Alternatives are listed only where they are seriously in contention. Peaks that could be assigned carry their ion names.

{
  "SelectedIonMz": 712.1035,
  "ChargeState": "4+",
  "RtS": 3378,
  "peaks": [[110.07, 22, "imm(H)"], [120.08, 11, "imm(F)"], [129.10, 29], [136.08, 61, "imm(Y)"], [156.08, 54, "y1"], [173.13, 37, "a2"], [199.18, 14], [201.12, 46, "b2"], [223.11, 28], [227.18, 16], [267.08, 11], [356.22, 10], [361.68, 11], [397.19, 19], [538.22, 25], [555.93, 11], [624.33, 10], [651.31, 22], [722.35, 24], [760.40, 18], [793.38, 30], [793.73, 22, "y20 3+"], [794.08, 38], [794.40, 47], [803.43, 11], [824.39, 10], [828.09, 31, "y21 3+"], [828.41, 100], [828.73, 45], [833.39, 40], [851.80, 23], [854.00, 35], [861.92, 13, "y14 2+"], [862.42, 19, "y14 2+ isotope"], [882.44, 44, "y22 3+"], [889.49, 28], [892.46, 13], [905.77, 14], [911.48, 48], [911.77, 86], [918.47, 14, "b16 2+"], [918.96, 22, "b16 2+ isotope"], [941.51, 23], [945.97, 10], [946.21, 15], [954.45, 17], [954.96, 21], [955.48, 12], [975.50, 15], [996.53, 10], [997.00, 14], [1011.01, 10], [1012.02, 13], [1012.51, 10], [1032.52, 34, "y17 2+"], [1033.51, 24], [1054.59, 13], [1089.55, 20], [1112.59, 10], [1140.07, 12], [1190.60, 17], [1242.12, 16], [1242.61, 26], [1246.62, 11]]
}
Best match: ISYCTTLDILKEALDRFEEFCKAH [0.90]
Modifications: none | Precursor mass error: +0.8 ppm | Intensity explained: 27% | Bonds covered: 7 of 23 | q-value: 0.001 | Protein match: Aminotransferase (Amuc_1589, B2ULM2) | Protein positions: 365-388

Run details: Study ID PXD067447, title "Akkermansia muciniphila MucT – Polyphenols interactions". Sampled organism(s): Akkermansia muciniphila ATCC BAA-835. The sample: strain: MucT (ATCC BAA-835); material: cells; medium: basal medium; treatment: vehicle control; time: 12 h. Digestion: trypsin. The instrument was Orbitrap Exploris 480, and the fragmentation method was HCD.